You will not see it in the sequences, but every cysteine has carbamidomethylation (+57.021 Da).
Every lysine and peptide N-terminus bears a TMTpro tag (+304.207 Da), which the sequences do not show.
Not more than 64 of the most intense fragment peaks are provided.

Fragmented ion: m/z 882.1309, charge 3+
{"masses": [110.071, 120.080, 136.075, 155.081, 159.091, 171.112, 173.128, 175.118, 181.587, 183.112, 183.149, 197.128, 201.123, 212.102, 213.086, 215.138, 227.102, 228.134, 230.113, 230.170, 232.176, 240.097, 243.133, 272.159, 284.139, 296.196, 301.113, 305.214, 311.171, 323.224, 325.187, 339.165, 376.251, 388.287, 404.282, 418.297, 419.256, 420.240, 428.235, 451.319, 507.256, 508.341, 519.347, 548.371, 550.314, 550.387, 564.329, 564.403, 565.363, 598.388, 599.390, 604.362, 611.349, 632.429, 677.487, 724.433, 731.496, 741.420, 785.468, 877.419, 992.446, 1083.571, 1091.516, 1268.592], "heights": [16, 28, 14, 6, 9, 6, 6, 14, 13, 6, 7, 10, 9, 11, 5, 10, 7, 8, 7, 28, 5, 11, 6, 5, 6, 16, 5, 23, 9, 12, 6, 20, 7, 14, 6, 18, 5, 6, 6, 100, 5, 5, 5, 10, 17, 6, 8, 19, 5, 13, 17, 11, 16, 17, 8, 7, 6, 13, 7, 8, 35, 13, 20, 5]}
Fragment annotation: 451.319 y1 +K, 611.349 y2 +C, 724.433 y3 +I, 376.251 b1 +A, 550.314 b3 +SS, 877.419 b6 +PDD, 992.446 b7 +D, 1091.516 b8 +V, 120.080 imm(F), 305.214 intact tag
Likeliest peptide: ASSPDDDVQQVVFDLICK - 0.99
Chemical formula: C103[13C]14H188N24[15N]4O38S | Calculated mass: 2643.3711 Da | Precursor error: -0.1 ppm | Order not shown by the fragments: P4-D6, Q9-L15

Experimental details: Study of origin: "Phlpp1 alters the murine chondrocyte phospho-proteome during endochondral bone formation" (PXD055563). Organism(s): Mus musculus. Enzyme used for proteolysis: trypsin. Source instrument: Orbitrap Fusion Lumos.